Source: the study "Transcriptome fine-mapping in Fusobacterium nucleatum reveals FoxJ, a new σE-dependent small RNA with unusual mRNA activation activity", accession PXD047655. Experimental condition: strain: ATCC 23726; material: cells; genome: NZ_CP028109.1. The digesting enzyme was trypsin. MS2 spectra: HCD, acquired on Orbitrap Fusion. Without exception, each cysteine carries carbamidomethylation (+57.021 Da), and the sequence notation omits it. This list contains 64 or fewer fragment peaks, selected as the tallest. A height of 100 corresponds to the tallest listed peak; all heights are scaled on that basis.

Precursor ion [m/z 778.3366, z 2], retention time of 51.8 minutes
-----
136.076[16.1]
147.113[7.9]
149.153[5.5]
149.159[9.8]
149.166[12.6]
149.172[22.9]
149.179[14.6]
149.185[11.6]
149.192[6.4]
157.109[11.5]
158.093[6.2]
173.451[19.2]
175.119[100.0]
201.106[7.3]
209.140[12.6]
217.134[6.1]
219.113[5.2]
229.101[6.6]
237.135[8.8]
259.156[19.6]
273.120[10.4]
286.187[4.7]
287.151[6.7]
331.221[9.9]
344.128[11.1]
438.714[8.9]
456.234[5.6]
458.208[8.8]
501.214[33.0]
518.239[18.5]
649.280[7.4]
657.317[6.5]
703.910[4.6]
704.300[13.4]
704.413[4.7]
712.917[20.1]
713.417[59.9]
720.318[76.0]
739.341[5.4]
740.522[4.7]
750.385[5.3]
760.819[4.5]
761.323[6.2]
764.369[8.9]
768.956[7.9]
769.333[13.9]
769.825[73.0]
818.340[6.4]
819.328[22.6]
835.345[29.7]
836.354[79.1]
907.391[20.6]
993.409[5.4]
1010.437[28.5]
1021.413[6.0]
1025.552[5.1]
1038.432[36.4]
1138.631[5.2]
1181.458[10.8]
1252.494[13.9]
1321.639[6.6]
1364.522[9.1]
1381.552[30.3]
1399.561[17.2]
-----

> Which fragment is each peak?
175.12 y1+; 518.24 y4+; 649.28 y5+; 720.32 y6+; 835.35 y7+; 1181.46 y11+; 1252.49 y12+; 1399.56 y13+; 836.35 b8+; 907.39 b9+; 1038.43 b10+; 1381.55 b13+; 157.11 y1-H2O+; 158.09 y1-NH3+; 273.12 y2-NH3+; 501.21 y4-NH3+; 287.15 b2-NH3+; 704.30 b7-NH3+; 818.34 b8-H2O+; 819.33 b8-NH3+; 1021.41 b10-NH3+; 1364.52 b13-NH3+; 1010.44 a10+; 769.33 parent-H2O++; 769.83 parent-NH3++; 201.11 internal MP-CO; 219.11 internal FA; 229.10 internal MP; 344.13 internal PMD

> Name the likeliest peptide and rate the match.
RFAGSSDDAMPMDR (confident)

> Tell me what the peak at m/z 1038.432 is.
m/z 1038.432 is b10+: the first 10 residues (RFAGSSDDAM), charge 1+.

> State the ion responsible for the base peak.
The peak at m/z 175.119 belongs to y1+, i.e. the last residue (R), charge 1+.

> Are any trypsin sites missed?
1, after R1.